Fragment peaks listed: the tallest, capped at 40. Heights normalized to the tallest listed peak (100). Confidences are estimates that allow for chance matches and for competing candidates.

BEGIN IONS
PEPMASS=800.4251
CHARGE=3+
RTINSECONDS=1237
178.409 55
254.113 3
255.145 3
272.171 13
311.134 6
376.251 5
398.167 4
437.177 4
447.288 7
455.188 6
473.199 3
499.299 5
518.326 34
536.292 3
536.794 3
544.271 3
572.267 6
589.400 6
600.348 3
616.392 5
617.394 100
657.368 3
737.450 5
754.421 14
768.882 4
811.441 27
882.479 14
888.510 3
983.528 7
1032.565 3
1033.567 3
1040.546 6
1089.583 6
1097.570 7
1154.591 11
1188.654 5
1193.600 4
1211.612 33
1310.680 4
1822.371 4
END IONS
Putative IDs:
1. (tmtpro)-AAAVPSSGSGVGGGGTAGPGTGGLPR (99%)
Modified residues: a TMTpro tag on the N-terminus; Mass error: +0.4 ppm; Share of listed intensity explained: 75%; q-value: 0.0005; Protein match: Mitochondrial import receptor subunit TOM70 (TOMM70, O94826); Residues: 13-38; Protein's organism: Homo sapiens; Observed mass: 2398.253 Da; Cleavage: one end was not made by the enzyme; Order not fixed by the main ion series: P5-S7, G8-S9, G22-L24, P25-R26
Annotation:
y2-NH3: 255.145
y2: 272.171
b1: 376.251
b2: 447.288
int. PSSGSG: 473.199
y5: 499.299
b3: 518.326
a4: 589.400
y6: 600.348
b4: 617.394
y7: 657.368
y8: 754.421
y9: 811.441
y10: 882.479
b7: 888.510
y11: 983.528
b9: 1032.565
b9 isotope: 1033.567
y12: 1040.546
b10: 1089.583
y13: 1097.570
y14: 1154.591
b11: 1188.654
y15-H2O: 1193.600
y15: 1211.612
y16: 1310.680

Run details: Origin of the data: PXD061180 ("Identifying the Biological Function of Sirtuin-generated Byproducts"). Organism of origin: Homo sapiens. The sample: strain: HCT116; material: cell lysate; extract: soluble fraction after 48-58 °C heat gradient; multiplexed treatments: water control, O-acetyl-ADP-ribose, ADP-ribose, nicotinamide, NAD, AMP (1 mM each). Cleavage enzyme: trypsin. Acquired on Orbitrap Fusion Lumos with HCD.